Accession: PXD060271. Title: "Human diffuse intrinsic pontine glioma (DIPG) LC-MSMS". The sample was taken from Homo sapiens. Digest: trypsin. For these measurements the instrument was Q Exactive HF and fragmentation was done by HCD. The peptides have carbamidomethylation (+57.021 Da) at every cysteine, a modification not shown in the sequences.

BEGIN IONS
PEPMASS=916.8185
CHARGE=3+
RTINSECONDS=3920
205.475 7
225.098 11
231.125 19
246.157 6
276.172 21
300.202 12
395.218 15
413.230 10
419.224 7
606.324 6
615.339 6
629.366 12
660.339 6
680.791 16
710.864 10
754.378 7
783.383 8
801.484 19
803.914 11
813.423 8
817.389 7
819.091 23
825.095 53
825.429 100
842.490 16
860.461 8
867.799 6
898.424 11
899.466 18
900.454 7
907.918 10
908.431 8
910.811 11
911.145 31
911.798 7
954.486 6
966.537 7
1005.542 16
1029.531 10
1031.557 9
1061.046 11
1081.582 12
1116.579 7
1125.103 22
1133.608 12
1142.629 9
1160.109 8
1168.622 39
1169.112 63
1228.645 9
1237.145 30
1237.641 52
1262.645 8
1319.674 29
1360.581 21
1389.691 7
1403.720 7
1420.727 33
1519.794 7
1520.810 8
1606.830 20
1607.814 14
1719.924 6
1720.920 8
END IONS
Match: FKHSSTEVLLSVTGEQYGRPISGQK, 0.99
PTMs: none
Calculated monoisotopic mass: 2747.4242 Da
Error: +3.4 ppm
Share of listed intensity explained: 69%
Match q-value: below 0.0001
Source protein: Stromal cell-derived factor 2 (SDF2, Q99470)
Stretches of unproven order: T6-E7, V8-L9, G18-R19, P20-I21, S22-G23, Q24-K25
Marked peaks: 225.098 internal HS, 276.172 b2, 395.218 b3-H2O, 413.230 b3, 419.224 y4, 606.324 b11-H2O++, 615.339 b11++, 629.366 y6, 660.339 y12++, 710.864 y13++, 803.914 y15++, 817.389 b7, 825.095 y23+++, 825.429 y23+++ iso1, 842.490 y8, 860.461 y16++, 867.799 y24+++, 910.811 precursor-H2O+++, 911.145 precursor-NH3+++, 966.537 y18++, 1005.542 y9, 1029.531 b9, 1081.582 y20++, 1116.579 y10-NH3, 1125.103 y21++, 1133.608 y10, 1142.629 b10, 1160.109 y22-NH3++, 1168.622 y22++, 1228.645 b23-H2O++, 1237.145 y23++, 1237.641 b23++, 1262.645 y11, 1319.674 y12, 1403.720 y13-NH3, 1420.727 y13, 1519.794 y14, 1520.810 y14 iso1, 1606.830 y15, 1719.924 y16, 1720.920 y16 iso1